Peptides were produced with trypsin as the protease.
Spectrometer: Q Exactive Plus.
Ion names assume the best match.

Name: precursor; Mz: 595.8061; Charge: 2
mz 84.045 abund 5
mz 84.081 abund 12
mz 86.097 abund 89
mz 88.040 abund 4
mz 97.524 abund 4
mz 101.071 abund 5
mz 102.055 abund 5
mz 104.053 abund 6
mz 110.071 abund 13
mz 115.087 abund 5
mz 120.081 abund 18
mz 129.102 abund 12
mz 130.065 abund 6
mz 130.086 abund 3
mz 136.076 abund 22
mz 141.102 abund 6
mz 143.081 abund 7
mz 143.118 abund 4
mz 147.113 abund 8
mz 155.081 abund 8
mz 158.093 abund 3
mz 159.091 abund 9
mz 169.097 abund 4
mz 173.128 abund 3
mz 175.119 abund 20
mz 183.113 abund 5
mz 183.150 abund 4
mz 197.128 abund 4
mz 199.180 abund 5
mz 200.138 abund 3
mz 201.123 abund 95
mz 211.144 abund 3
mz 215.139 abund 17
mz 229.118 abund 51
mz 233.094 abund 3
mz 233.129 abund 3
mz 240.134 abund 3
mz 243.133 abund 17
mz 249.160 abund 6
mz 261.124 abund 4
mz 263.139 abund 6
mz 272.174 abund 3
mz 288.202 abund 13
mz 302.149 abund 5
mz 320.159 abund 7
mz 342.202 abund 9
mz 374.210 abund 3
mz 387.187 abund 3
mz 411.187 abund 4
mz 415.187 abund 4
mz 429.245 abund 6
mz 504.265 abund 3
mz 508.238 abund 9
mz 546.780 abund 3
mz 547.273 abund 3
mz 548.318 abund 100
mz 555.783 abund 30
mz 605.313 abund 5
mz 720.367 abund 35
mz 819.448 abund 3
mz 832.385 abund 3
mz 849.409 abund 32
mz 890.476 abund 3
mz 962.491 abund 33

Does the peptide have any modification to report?
Nope.

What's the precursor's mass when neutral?
Take the m/z, subtract 1.00728, multiply what remains by 2, and you get 1189.598 Da.

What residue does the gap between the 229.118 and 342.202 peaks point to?
The residue matching the gap of 113.084 is leucine or isoleucine (L/I), residue mass 113.084.

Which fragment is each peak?
ion	m/z
imm. E-H2O	84.05
imm. L/I	86.10
a1+	88.04
imm. E	102.06
imm. Y	136.08
y1-NH3+	158.09
y1+	175.12
a2+	201.12
int(LE-CO)	215.14
b2+	229.12
int(PY-CO)	233.13
int(LE)	243.13
int(PY)	261.12
y2+	288.20
b3+	342.20
int(PYL)	374.21
y4+	548.32
y6+	720.37
y7-NH3+	832.39
y7+	849.41
y8+	962.49

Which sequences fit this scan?
  DILEGDPYLR - very strong

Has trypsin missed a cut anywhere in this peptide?
The peptide contains none.

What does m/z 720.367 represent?
The peak at m/z 720.367 is assigned to y6+, which represents the last 6 residues (GDPYLR), charge 1+.